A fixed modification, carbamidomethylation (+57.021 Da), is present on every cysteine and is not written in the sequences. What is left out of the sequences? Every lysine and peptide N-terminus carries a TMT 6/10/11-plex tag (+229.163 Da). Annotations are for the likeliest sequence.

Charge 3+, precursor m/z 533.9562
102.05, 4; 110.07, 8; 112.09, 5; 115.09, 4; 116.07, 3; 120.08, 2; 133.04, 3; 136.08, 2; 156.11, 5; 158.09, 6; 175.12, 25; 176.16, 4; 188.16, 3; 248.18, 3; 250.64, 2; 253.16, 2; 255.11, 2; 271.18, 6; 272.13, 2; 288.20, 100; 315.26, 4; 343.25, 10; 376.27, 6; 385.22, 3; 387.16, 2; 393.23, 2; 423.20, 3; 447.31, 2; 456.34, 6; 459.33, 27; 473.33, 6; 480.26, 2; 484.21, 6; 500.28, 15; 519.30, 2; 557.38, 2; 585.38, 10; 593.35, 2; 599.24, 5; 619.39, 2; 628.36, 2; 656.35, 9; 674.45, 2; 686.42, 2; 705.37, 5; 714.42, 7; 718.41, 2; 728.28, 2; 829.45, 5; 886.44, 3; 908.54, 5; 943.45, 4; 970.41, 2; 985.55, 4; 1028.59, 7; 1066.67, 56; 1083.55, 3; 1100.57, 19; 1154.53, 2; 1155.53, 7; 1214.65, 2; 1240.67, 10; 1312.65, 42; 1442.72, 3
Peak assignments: 175.12 = y1, 288.20 = y2, 500.28 = y4, 250.64 = y4++, 886.44 = y7, 343.25 = b1, 456.34 = b2, 585.38 = b3, 714.42 = b4, 829.45 = b5, 985.55 = b6, 1100.57 = b7, 1312.65 = b9, 158.09 = y1-NH3, 271.18 = y2-NH3, 385.22 = y3-H2O, 1083.55 = b7-NH3, 315.26 = a1, 557.38 = a3, 686.42 = a4, 272.13 = int. DR, 387.16 = int. DRD, 484.21 = int. DRDP, 102.05 = E immonium, 112.09 = R-NH3 immonium
Matches:
- LLEEDRDPDLR [99%]
Modifications: only the fixed ones; Molecular formula: C65[13C]4H115N18[15N]O24; Intensity explained: 57%; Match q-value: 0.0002; Protein match: Importin N-terminal domain-containing protein (NEMVEDRAFT_v1g248390, A7T0R7); Species: Nematostella vectensis; Precursor neutral mass: 1598.847 Da; Stretches of unproven order: P8-D9

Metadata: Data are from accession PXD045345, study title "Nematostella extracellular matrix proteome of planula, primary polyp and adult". Organism(s): Nematostella vectensis. Conditions of this sample: material: decellularized mesoglea (extracellular matrix). Proteins were digested with trypsin. The instrument in this experiment was Q Exactive.